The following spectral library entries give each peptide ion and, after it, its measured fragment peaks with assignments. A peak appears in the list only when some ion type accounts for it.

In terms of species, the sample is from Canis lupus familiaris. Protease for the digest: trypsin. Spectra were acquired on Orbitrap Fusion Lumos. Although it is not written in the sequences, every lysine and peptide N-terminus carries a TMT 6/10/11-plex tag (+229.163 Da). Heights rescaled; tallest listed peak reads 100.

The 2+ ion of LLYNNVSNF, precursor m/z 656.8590
	m/z=120.08 rel=14 assignment=imm F
	m/z=136.08 rel=19 assignment=imm Y
	m/z=166.09 rel=6 assignment=y1
	m/z=174.09 rel=4 assignment=internal SN-CO
	m/z=202.08 rel=13 assignment=internal SN
	m/z=229.09 rel=4 assignment=internal NN
	m/z=230.17 rel=18 assignment=cleaved tag
	m/z=263.10 rel=11 assignment=y2-NH3
	m/z=278.11 rel=4 assignment=internal YN
	m/z=280.13 rel=7 assignment=y2
	m/z=315.26 rel=5 assignment=a1
	m/z=343.25 rel=36 assignment=b1
	m/z=350.13 rel=4 assignment=y3-NH3
	m/z=428.34 rel=6 assignment=a2
	m/z=456.34 rel=75 assignment=b2
	m/z=591.41 rel=8 assignment=a3
	m/z=619.40 rel=53 assignment=b3
	m/z=705.45 rel=9 assignment=a4
	m/z=733.45 rel=77 assignment=b4
	m/z=819.49 rel=23 assignment=a5
	m/z=830.46 rel=8 assignment=b5-NH3
	m/z=847.49 rel=100 assignment=b5
	m/z=946.55 rel=14 assignment=b6
	m/z=1033.59 rel=7 assignment=b7
How sure: very strong